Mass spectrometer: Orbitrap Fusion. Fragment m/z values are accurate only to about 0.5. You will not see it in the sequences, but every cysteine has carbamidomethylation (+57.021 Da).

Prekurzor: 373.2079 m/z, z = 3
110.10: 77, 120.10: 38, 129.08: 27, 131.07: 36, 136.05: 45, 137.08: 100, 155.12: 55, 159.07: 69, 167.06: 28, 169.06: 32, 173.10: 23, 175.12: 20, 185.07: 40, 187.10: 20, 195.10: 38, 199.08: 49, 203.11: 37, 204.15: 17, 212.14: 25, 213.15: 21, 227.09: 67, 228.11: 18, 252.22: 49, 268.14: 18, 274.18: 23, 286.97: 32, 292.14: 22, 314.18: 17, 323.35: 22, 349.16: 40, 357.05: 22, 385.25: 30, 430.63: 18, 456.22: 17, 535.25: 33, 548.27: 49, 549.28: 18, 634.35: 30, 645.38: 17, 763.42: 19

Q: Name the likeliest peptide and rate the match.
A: VSAPEVSVGHK(+8) (99%)

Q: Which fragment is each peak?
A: 110.10 (H immonium), 137.08 (y1-H2O), 155.12 (y1), 159.07 (a2), 175.12 (y3^2), 187.10 (b2), 212.14 (y6^3), 268.14 (y5^2), 274.18 (y2-H2O), 292.14 (y2), 349.16 (y3), 385.25 (b8^2), 430.63 (y8^2), 535.25 (y5), 634.35 (y6), 763.42 (y7)

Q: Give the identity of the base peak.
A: The peak at m/z 137.08 belongs to y1-H2O, i.e. the last residue (K), charge 1+ after loss of water.

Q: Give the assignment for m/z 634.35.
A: That's y6 at m/z 634.35, in other words the last 6 residues (VSVGHK), charge 1+.